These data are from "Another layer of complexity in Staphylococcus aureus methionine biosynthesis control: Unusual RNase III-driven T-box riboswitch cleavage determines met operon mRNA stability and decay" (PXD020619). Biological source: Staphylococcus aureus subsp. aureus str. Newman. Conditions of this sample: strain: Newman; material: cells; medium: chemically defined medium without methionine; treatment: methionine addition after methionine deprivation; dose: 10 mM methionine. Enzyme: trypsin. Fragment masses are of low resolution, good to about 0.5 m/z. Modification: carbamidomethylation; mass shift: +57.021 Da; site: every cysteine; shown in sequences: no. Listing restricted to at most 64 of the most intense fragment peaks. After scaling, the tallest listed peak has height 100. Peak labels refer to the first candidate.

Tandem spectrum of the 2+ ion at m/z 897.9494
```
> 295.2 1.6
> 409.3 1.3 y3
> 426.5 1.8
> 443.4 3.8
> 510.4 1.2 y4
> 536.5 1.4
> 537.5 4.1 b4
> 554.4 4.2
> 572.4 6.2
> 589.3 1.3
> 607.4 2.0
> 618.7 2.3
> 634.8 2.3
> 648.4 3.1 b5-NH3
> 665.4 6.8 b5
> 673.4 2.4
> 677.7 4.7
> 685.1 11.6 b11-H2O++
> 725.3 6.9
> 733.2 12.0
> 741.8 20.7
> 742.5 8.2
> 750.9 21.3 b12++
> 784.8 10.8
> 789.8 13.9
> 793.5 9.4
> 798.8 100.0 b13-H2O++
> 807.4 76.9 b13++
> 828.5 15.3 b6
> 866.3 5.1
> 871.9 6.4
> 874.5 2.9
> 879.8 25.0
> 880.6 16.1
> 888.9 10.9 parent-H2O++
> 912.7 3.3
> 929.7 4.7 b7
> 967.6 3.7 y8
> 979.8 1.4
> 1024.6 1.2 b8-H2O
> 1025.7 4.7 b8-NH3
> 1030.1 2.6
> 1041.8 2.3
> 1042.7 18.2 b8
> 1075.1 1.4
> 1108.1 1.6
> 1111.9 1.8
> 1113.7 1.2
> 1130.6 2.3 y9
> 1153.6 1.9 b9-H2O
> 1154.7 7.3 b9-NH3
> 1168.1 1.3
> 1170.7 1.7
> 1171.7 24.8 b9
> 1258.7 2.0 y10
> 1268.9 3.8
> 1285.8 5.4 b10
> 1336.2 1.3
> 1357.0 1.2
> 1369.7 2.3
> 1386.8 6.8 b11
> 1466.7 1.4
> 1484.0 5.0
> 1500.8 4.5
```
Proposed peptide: QR(+10.01)IEQYTLENTNIY
Assignment confidence: confident
Intensity explained: 62%; Cleavages seen: 10 of 13; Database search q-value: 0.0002; Source protein: Dihydrolipoamide acetyltransferase component of pyruvate dehydrogenase complex (NWMN_1421, A0A0H3K8P0); Position in protein: 411-424; Protein's organism: Staphylococcus aureus; Order not shown by the fragments: Q1-E4